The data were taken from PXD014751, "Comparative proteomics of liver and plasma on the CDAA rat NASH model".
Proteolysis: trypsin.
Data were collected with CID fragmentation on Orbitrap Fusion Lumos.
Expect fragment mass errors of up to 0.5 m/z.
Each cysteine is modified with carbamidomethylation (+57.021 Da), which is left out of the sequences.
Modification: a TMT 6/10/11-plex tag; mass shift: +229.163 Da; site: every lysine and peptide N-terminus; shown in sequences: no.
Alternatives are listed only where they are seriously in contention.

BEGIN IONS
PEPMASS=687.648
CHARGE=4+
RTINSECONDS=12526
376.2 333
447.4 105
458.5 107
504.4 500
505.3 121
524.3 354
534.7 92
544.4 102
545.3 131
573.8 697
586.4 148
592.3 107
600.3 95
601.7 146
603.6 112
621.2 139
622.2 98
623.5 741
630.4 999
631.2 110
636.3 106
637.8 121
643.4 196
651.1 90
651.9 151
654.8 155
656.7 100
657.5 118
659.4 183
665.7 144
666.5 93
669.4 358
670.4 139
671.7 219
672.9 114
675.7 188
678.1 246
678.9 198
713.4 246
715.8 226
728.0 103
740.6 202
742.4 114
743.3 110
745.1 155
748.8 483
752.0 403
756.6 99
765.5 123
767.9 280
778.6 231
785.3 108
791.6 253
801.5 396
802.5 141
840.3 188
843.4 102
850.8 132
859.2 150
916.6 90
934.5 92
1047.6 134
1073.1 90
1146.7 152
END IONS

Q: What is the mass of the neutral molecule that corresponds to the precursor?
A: The calculation (m/z − 1.00728) × 4 returns 2746.563 Da.

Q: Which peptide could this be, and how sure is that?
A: LFEISDIVVQDPSKDVGAK (confident)

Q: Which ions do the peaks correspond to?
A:
* 376.2 = y1
* 447.4 = y2
* 504.4 = y3
* 603.6 = y4
* 630.4 = y8++
* 752.0 = y10++
* 801.5 = y11++
* 934.5 = b6
* 1047.6 = b7
* 524.3 = b7++
* 1146.7 = b8
* 623.5 = b9++
* 745.1 = b11++
* 1073.1 = b15++
* 586.4 = y4-NH3
* 505.3 = y3 iso1

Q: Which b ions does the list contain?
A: b6, b7, b8, b9, b11 and b15.

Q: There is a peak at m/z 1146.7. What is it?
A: The peak at m/z 1146.7 is the ion b8, which here means the first 8 residues (LFEISDIV), charge 1+.